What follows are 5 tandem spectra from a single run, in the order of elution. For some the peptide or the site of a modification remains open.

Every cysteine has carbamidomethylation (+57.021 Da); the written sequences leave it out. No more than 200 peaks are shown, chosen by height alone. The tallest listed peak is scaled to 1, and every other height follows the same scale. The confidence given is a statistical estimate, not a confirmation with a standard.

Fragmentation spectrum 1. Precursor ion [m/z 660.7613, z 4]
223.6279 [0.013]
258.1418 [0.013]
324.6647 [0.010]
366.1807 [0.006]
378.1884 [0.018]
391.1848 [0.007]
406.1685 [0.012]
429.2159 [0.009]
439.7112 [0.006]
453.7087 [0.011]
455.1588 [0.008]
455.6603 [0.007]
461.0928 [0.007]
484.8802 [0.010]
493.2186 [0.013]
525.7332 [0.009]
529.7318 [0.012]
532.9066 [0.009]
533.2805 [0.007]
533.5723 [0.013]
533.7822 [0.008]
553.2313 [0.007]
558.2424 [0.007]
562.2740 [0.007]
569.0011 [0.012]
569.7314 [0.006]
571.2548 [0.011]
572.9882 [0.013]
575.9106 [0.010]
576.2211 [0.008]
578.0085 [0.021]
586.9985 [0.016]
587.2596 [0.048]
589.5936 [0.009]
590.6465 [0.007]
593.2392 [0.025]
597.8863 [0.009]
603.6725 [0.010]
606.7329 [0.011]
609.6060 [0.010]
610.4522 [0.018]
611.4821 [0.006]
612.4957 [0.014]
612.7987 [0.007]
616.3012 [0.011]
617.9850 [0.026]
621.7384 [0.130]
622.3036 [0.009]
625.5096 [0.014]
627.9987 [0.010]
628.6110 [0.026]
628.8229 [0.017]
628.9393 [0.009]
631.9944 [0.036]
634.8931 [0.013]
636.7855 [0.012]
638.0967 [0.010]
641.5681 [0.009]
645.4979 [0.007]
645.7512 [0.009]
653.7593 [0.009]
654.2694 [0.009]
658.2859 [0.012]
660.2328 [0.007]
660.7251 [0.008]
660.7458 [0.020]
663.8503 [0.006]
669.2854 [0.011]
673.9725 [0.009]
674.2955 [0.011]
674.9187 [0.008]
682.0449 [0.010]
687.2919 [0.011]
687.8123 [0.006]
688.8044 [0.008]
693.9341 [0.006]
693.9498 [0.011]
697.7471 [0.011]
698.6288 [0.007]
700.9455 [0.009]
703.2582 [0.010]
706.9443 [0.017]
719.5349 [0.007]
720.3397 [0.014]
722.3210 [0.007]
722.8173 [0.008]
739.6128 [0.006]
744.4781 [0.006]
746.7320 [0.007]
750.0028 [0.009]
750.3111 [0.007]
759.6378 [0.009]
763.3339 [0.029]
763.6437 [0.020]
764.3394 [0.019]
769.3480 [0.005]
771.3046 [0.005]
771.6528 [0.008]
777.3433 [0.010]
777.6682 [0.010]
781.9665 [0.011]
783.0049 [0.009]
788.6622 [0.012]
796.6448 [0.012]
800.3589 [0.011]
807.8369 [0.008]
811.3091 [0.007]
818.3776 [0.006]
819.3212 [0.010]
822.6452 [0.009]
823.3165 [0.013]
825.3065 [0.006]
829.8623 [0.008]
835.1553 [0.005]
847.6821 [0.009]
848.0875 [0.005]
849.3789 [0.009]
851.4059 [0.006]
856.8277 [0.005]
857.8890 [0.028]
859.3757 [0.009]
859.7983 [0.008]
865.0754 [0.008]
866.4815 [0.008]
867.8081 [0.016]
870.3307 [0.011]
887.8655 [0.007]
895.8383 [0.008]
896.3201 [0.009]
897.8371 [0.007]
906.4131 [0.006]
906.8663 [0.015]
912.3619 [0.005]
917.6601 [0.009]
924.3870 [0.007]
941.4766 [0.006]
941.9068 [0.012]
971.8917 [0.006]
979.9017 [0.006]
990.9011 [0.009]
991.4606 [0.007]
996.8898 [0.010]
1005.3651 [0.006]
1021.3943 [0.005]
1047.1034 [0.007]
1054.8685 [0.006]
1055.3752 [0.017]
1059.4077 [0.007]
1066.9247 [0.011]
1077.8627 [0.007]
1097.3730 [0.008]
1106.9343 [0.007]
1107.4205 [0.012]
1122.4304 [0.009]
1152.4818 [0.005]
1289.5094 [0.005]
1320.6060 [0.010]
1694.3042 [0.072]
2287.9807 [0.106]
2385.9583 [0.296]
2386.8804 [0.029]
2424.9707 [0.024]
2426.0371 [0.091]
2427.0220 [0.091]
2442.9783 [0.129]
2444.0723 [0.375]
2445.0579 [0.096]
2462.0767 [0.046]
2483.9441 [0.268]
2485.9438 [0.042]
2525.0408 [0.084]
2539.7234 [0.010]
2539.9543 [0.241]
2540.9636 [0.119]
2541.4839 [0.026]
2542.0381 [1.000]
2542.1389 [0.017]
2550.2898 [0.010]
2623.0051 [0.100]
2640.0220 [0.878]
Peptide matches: {"VGPGNHGTEGS(ph)GGERHSDTDS(ph)DRR": "very weak", "VGPGNHGTEGSGGERHS(ph)DTDS(ph)DRR": "very weak", "VGPGNHGTEGS(ph)GGERHS(ph)DTDSDRR": "very weak", "VGPGNHGTEGSGGERHSDT(ph)DS(ph)DRR": "very weak"}
Positional isomers that this scan does not fully resolve.
Assignments for the leading candidate:
223.6279 → y3++
867.8081 → y14++
896.3201 → y15++
597.8863 → y15+++
2386.8804 → y21
2483.9441 → y22
621.7384 → y22++++
562.2740 → b6
720.3397 → b8
849.3789 → b9
906.4131 → b10
453.7087 → b10++
822.6452 → b23+++
429.2159 → y3-NH3
258.1418 → y4-H3PO4++
811.3091 → y6-H2O
366.1807 → y6-H3PO4++
653.7593 → y10-H2O++
654.2694 → y10-NH3++
990.9011 → y18-H3PO4++
1059.4077 → y19-H3PO4++
2385.9583 → y22-H3PO4
2442.9783 → y23-H3PO4
687.8123 → b15-H3PO4++
897.8371 → b18-NH3++
2640.0220 → precursor

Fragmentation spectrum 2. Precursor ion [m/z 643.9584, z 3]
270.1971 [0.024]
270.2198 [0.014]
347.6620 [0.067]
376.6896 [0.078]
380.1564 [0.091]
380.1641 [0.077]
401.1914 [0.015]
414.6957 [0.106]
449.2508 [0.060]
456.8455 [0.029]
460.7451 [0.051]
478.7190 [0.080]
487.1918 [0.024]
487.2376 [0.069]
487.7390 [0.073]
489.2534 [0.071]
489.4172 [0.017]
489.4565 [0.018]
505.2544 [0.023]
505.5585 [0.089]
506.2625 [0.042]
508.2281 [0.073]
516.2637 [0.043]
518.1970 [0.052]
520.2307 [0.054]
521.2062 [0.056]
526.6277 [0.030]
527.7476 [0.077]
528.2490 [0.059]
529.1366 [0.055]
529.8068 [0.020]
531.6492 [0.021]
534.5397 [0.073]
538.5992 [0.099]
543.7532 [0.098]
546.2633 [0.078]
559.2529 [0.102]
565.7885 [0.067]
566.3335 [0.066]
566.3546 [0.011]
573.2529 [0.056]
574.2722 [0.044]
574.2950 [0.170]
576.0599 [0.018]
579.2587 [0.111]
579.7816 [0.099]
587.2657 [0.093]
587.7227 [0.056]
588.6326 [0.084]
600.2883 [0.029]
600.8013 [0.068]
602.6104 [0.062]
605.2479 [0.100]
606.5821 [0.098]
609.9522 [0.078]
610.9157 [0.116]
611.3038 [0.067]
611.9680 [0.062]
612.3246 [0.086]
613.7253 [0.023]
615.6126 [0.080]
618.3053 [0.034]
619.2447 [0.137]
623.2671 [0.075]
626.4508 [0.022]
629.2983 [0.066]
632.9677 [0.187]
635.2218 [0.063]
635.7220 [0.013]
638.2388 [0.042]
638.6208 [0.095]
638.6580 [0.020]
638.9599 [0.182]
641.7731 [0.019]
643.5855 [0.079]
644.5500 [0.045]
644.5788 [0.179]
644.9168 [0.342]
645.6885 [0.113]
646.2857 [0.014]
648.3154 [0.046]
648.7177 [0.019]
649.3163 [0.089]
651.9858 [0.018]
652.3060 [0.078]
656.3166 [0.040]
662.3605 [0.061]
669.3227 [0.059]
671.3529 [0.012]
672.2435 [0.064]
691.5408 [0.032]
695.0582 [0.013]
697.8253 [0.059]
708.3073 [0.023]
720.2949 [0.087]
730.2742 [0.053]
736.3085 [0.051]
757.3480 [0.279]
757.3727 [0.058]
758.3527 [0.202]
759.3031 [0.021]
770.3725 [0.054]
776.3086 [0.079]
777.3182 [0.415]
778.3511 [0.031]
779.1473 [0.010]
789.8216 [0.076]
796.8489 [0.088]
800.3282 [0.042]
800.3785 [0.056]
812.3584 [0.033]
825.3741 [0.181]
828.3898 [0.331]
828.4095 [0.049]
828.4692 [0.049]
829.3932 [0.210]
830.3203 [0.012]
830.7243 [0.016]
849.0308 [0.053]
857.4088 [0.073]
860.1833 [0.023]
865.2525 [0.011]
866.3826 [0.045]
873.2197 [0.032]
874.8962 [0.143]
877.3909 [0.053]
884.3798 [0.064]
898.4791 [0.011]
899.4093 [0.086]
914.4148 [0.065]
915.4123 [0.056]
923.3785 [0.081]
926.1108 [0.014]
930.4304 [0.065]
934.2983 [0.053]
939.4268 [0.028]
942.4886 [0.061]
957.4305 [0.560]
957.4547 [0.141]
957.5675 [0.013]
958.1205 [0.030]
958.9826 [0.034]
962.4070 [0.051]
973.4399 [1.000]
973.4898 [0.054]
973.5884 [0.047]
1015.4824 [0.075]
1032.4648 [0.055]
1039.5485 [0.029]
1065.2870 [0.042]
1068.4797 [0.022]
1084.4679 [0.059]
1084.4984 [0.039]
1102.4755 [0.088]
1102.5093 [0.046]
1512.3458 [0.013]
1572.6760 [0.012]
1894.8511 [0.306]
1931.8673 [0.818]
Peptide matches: {"LREDENAEPVGTTY(ph)QK": "very strong"}
Mods: phosphorylation on Y14
Calculated mass: 1928.8517 Da
Share of listed intensity explained: 32%
Assignments:
518.1970 → y3
619.2447 → y4
720.2949 → y5
777.3182 → y6
973.4399 → y8
1102.4755 → y9
587.2657 → y10++
270.1971 → b2
757.3480 → b6
828.3898 → b7
414.6957 → b7++
957.4305 → b8
527.7476 → b9++
656.3166 → b12++
759.3031 → y6-H2O
380.1564 → y6-H2O++
478.7190 → y8-NH3++
1084.4679 → y9-H2O
939.4268 → b8-H2O
697.8253 → b13-H2O++
611.3038 → precursor-H3PO4+++
528.2490 → b9++ M+1
758.3527 → b6 M+1
829.3932 → b7 M+1

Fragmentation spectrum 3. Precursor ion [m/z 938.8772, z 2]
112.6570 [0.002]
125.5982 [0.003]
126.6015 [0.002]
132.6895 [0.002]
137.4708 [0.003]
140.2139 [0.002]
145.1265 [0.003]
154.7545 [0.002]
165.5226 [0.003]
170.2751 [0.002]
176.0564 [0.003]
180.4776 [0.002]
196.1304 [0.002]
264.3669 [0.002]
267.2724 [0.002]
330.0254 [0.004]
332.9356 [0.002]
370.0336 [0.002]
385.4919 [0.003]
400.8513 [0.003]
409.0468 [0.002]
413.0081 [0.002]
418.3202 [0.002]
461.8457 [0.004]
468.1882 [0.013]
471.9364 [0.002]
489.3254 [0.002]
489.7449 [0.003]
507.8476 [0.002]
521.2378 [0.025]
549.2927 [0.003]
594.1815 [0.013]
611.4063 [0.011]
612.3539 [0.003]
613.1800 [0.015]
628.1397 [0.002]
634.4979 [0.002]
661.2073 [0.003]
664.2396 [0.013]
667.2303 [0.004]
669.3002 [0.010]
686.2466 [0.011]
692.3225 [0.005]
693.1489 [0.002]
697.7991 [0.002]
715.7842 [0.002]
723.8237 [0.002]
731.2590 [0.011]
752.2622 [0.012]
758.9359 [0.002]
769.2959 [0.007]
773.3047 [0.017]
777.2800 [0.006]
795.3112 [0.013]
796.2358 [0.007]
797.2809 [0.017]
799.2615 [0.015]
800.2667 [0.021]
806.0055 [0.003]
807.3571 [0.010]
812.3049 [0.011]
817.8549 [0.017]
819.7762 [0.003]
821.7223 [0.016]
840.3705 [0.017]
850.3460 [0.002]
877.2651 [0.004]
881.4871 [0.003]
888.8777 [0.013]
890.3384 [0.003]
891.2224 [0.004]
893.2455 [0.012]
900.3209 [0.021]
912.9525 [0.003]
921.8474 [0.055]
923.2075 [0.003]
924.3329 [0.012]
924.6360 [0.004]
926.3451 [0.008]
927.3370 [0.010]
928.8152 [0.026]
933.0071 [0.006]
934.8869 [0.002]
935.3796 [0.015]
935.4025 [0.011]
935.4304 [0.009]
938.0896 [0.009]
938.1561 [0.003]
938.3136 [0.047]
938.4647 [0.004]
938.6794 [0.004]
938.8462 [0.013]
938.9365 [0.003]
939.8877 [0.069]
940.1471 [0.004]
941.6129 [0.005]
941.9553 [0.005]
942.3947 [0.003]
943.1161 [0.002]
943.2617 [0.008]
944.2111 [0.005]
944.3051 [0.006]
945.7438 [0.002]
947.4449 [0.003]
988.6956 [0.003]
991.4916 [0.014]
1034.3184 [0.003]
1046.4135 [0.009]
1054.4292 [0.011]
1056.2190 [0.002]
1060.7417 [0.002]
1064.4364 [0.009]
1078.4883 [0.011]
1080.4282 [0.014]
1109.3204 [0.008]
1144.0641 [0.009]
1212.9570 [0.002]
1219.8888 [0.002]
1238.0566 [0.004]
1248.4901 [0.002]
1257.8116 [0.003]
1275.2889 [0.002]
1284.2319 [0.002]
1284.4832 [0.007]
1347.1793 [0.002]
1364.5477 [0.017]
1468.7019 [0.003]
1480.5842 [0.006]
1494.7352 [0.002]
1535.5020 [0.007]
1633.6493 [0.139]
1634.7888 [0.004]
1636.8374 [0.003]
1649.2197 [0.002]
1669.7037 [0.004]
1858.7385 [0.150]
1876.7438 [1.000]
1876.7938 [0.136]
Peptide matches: {"QDPGDNWEEGGGGGGGMEK": "weak"}
Assignments:
521.2378 → y5
935.3796 → y11
1064.4364 → y12
1364.5477 → y14
1633.6493 → y17
1046.4135 → y12-H2O
795.3112 → b7-H2O
924.3329 → b8-H2O
1876.7438 → precursor

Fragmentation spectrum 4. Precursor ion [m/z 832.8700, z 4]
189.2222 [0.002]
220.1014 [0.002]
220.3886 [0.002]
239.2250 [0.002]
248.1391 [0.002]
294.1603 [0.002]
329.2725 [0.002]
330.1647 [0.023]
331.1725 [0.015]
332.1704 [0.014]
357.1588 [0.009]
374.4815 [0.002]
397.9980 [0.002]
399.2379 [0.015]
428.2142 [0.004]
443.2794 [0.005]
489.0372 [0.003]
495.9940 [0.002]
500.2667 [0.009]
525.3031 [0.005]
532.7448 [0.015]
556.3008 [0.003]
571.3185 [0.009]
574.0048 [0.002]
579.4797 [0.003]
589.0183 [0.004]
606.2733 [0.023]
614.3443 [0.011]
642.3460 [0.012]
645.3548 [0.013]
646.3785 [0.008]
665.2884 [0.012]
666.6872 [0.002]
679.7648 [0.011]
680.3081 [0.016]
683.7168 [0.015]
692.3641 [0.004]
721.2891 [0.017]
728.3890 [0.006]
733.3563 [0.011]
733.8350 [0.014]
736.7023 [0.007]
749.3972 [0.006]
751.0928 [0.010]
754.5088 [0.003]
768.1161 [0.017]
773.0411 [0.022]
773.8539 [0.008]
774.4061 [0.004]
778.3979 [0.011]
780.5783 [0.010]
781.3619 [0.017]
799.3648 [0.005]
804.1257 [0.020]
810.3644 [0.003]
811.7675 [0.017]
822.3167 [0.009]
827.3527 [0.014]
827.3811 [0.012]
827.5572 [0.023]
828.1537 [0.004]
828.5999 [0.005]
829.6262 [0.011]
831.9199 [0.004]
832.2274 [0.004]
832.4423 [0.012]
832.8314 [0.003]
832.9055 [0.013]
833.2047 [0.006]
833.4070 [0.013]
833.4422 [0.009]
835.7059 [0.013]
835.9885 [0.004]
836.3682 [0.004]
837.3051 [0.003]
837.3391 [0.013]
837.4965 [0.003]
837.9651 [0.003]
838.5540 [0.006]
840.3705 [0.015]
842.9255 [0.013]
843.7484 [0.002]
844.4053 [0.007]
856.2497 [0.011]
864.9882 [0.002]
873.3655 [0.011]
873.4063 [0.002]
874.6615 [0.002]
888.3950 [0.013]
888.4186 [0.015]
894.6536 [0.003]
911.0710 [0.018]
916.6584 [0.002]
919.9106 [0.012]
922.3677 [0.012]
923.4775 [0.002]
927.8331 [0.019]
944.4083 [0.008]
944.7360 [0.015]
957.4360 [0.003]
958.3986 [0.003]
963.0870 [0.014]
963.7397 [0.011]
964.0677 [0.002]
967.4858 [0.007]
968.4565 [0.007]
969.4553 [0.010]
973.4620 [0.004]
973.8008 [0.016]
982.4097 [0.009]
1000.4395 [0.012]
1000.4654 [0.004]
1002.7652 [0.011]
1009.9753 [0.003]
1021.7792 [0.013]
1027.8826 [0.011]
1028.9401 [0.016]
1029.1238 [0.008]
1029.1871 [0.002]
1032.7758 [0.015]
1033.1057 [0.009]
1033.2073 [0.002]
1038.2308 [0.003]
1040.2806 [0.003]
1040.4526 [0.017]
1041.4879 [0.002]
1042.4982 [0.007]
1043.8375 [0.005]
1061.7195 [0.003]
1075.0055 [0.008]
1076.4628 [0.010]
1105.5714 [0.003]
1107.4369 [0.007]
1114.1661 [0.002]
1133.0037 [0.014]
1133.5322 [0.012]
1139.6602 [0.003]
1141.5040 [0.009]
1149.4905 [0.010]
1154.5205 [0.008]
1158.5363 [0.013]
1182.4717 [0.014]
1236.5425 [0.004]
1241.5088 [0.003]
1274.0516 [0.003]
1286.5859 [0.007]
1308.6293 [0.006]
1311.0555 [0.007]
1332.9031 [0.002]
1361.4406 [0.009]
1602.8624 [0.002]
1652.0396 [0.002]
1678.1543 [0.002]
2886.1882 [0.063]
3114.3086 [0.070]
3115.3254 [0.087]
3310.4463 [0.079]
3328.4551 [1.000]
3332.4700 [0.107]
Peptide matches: {"TIDLGAAAHYTGDKAS(ph)PDQNASTHT(ph)PQSSVK": "weak", "TIDLGAAAHYTGDKAS(ph)PDQNAST(ph)HTPQSSVK": "very weak", "TIDLGAAAHYTGDKASPDQNAS(ph)THT(ph)PQSSVK": "very weak", "TIDLGAAAHYTGDKAS(ph)PDQNAS(ph)THTPQSSVK": "very weak"}
Positional isomers that this scan does not fully resolve.
Assignments for the leading candidate:
645.3548 → y6
532.7448 → y9++
922.3677 → y16++
2886.1882 → y27
1000.4395 → y28+++
3114.3086 → y29
1076.4628 → y30+++
330.1647 → b3
500.2667 → b5
571.3185 → b6
642.3460 → b7
1286.5859 → b13
1133.0037 → b22++
728.3890 → y7-H3PO4
873.3655 → y16-H3PO4++
1149.4905 → y21-H2O++
828.5999 → precursor-NH3++++
3328.4551 → precursor
3115.3254 → y29 M+1

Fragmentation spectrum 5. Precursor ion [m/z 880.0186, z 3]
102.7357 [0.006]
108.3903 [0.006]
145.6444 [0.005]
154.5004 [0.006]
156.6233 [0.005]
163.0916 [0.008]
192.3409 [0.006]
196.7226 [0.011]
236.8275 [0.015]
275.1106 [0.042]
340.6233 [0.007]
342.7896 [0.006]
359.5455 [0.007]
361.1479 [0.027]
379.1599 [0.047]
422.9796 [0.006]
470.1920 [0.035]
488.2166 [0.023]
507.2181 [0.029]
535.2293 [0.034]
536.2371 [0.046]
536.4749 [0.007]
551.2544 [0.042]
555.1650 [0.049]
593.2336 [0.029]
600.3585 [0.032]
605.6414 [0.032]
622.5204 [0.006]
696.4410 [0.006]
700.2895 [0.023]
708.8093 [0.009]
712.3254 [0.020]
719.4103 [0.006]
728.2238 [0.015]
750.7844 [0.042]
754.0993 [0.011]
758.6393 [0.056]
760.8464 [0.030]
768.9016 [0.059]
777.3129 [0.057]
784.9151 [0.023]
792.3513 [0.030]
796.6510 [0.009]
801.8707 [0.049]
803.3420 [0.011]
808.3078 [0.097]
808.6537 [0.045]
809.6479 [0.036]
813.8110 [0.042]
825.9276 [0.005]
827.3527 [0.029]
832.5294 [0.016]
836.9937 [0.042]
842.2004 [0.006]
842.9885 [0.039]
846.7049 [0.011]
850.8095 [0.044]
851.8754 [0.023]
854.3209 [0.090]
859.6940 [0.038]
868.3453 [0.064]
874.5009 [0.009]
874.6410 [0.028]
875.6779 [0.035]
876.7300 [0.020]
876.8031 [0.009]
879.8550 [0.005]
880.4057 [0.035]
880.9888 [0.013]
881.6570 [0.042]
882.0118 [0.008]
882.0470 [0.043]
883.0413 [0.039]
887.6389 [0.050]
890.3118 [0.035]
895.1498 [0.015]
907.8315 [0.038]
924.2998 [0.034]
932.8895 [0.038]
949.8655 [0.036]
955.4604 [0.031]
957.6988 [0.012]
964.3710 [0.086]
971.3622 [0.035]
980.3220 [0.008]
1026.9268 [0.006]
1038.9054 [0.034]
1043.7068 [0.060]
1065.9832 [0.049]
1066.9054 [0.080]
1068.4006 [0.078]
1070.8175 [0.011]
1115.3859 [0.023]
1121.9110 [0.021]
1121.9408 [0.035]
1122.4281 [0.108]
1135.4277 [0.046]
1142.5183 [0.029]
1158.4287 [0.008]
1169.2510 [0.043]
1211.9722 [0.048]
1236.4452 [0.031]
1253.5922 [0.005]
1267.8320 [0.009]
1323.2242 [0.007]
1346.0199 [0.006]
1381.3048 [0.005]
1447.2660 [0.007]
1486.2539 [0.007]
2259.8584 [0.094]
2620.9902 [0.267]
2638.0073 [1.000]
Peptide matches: {"NTYQGFNGMDRDY(ph)GPGSYGGMDR": "weak", "NTYQGFNGMDRDYGPGSY(ph)GGMDR": "very weak"}
Positional isomers that this scan does not fully resolve.
Assignments for the leading candidate:
535.2293 → y5
964.3710 → y17++
2259.8584 → y20
1211.9722 → y21++
808.3078 → y21+++
379.1599 → b3
507.2181 → b4
700.2895 → b12++
1121.9110 → y20-NH3++
361.1479 → b3-H2O
890.3118 → b15-NH3++
2638.0073 → precursor

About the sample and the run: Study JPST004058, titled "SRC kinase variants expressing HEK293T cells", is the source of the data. The sample analysed here came from Homo sapiens. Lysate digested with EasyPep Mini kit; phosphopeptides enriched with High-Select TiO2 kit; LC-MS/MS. Sample conditions: strain: HEK293T; material: cell lysate; extract: TiO2 phosphopeptide enrichment. The peptides come from proteins digested with trypsin.